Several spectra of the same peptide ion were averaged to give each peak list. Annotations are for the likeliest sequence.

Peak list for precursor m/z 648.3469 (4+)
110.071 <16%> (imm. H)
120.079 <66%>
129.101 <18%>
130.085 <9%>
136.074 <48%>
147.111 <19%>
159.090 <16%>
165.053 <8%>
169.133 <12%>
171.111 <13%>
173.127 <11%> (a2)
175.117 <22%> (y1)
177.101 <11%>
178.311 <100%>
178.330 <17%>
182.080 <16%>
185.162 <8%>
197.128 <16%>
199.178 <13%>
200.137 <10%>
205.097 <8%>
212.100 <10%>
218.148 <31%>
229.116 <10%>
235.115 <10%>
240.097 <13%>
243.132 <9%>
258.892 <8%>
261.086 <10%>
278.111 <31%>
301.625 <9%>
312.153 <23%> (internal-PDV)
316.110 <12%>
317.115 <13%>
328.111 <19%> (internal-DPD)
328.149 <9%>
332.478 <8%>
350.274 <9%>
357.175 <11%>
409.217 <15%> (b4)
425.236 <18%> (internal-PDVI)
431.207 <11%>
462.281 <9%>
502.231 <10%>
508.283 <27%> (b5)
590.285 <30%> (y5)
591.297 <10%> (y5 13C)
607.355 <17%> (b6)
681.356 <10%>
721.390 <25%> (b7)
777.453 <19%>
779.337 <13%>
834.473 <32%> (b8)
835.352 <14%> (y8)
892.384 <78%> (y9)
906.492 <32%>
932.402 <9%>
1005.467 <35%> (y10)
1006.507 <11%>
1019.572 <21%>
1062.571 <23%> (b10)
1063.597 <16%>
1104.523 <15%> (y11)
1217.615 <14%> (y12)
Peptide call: SLAHVVNILDPDVIVLGGGMSNVDR (prob. 0.99)
Modifications: none; Elemental formula: C112H188N32O36S; Calculated monoisotopic mass: 2589.3585 Da; Share of listed intensity explained: 36%; Bond coverage: 13 of 24

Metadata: This one is from Escherichia coli. Fragmentation used: HCD.